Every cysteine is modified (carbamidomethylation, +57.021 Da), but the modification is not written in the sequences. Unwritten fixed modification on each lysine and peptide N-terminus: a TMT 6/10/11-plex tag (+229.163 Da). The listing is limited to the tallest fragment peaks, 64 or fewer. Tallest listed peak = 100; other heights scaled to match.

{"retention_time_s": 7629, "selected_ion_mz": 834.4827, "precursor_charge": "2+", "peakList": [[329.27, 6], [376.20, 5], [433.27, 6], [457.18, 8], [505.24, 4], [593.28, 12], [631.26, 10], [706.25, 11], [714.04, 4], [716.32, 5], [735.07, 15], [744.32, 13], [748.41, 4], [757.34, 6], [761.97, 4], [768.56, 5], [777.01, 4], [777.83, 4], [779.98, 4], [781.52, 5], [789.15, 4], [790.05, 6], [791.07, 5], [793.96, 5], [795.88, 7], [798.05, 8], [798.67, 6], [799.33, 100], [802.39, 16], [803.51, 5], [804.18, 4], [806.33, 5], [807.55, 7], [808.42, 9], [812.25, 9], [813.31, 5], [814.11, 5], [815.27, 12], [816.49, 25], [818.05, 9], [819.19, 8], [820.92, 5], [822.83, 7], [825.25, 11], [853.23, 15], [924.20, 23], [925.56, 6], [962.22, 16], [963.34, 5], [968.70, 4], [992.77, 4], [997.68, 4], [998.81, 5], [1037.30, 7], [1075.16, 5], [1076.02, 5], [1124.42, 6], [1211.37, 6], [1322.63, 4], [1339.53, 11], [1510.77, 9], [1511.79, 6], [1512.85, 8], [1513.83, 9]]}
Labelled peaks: 376.20 (y1 +K), 433.27 (y2 +G), 593.28 (y3 +C), 706.25 (y4 +L), 853.23 (y5 +F), 924.20 (y6 +A), 1037.30 (y7 +I), 1124.42 (y8 +S), 1211.37 (y9 +S), 1339.53 (y10 +Q), 457.18 (b2 +VQ), 631.26 (b4 +SS), 744.32 (b5 +I), 815.27 (b6 +A), 962.22 (b7 +F), 1322.63 (y10-NH3), 716.32 (a5), 825.25 (parent-H2O++), 963.34 (b7 M+1)
Proposed peptides:
  VQSSIAFLCGK (very strong, 99%)
PTMs: only the fixed ones
Molecular formula: C69[13C]8H128N16[15N]2O20S
Mass error: +1.6 ppm
Intensity explained: 32%
Backbone bonds with an ion: 10 of 10
Source protein: Cation-independent mannose-6-phosphate receptor (IGF2R, P11717)

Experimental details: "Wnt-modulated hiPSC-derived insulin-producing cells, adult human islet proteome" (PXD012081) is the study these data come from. The sample was obtained from Homo sapiens. Recorded for this sample: run type: fraction series; material: hiPSC-derived pancreatic endocrine cells and adult pancreatic islets (mixed in TMT pool); extract: basic pH reversed-phase peptide fraction. For digestion, trypsin was used. These are CID spectra acquired on Orbitrap Fusion. Low-resolution MS/MS; allow 0.5 m/z on fragment masses.